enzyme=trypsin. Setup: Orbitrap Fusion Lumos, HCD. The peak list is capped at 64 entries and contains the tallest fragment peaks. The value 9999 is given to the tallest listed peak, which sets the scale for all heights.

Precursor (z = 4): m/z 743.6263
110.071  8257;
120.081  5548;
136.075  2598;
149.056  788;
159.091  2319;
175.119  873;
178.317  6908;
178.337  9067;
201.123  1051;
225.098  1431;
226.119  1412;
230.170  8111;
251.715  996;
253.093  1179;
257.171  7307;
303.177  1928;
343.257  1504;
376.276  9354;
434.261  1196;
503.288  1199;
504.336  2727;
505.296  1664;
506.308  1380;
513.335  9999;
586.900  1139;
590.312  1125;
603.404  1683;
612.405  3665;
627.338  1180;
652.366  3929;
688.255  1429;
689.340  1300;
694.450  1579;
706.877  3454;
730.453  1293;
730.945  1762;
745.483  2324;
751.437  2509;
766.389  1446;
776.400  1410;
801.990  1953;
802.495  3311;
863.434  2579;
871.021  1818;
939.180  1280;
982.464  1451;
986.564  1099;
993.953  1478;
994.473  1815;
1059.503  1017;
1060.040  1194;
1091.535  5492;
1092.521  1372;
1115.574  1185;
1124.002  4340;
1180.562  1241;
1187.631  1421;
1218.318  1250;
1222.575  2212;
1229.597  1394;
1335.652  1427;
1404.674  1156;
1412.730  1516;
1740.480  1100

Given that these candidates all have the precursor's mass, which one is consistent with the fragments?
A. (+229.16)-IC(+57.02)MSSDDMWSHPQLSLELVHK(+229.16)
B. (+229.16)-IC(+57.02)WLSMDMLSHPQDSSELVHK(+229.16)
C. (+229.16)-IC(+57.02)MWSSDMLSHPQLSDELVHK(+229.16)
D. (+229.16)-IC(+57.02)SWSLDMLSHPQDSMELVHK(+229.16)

Selected: D, (+229.16)-IC(+57.02)SWSLDMLSHPQDSMELVHK(+229.16). b and y ion matches: 9 for A, 9 for B, 10 for C and 19 for D.

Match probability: 0.99
Matched peaks: 110.071 (immonium H); 159.091 (immonium W); 201.123 (int(SL)); 225.098 (int(SH)); 226.119 (int(PQ)); 230.170 (whole tag); 257.171 (y2 2+); 343.257 (b1); 376.276 (y1); 503.288 (b2); 513.335 (y2); 590.312 (b3); 612.405 (y3); 706.877 (y10 2+); 766.389 (y11-H2O 2+); 776.400 (b4); 863.434 (b5); 993.953 (b15 2+); 1059.503 (b16 2+); 1091.535 (b7); 1124.002 (b17 2+); 1180.562 (b18 2+); 1187.631 (y8); 1222.575 (b8); 1335.652 (b9); 1404.674 (b10-H2O); 1412.730 (y10)